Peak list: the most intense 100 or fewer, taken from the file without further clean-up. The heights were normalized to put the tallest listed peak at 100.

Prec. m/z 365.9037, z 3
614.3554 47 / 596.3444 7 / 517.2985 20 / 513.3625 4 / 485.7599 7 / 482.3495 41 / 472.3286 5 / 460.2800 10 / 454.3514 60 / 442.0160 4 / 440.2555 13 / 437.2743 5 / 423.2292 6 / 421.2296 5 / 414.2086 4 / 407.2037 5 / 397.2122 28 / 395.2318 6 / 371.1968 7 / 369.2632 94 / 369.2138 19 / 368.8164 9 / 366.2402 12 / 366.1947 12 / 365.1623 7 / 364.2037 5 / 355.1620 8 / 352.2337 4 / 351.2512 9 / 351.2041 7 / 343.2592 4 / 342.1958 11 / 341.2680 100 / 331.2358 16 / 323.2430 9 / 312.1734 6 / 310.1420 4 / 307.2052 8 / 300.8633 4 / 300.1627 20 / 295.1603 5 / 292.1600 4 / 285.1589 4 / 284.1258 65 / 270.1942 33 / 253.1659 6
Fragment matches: 253.1659 b2-NH3 | 270.1942 b2 | 284.1258 internal-PGE | 331.2358 y3 | 341.2680 a3 | 351.2512 b3-H2O | 352.2337 b3-NH3 | 369.2632 b3 | 371.1968 internal-GELA | 397.2122 internal-LPGE | 454.3514 a4 | 460.2800 y4 | 482.3495 b4 | 517.2985 y5 | 596.3444 y6-H2O | 614.3554 y6
Top hit: RLVLPGELAK (99%)
Formula: C50H90N14O13
Mass error: +7.4 ppm
Bonds covered: 6 of 9
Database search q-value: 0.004
Neutral mass: 1094.689 Da
Cleavage: one end was not made by the enzyme

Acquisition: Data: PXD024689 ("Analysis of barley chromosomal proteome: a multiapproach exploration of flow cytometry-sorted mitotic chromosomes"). Material from Hordeum vulgare was analysed. Sample details: strain: Morex. The proteins underwent trypsin digestion. Data acquired on maXis.